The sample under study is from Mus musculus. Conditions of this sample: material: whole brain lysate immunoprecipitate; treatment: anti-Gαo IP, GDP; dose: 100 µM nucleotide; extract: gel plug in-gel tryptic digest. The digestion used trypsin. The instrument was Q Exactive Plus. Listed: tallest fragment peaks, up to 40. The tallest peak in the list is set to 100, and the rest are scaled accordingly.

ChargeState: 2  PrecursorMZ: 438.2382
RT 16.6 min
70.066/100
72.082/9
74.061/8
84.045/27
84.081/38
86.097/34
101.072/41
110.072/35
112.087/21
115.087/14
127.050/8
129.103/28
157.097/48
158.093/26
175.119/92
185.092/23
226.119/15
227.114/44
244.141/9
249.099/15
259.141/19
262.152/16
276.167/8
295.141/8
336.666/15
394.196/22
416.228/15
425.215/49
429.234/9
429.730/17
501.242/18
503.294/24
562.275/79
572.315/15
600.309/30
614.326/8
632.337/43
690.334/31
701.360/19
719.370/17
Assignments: y(1)+ +R = 175.12, y(2)+ +T = 276.17, y(4)+ +QV = 503.29, y(5)+ +E = 632.34, b(2)+ +SR = 244.14, b(4)+ +EQ = 501.24, b(5)+ +V = 600.31, b(6)+ +T = 701.36, y(1)-NH3+ = 158.09, y(2)-NH3+ = 259.14, y(5)-H2O+ = 614.33, b(2)-NH3+ = 227.11, a(5)+ = 572.32, prec-H2O++ = 429.23, prec-NH3++ = 429.73, Imm-V = 72.08, Imm-T = 74.06, Imm-E-H2O = 84.05, Imm-Q = 101.07, Imm-R-NH3 = 112.09
Sequence: SREQVTR - 0.99
PTMs: none
Formula: C34H62N14O13
Monoisotopic mass: 874.4621 Da
Precursor mass error: -0.3 ppm
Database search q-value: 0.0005
Protein: Inositol-trisphosphate 3-kinase A (Itpka, Q8R071)
Taxon: Mus musculus
Observed mass: 874.462 Da
Residues whose order the peaks leave open: S1-R2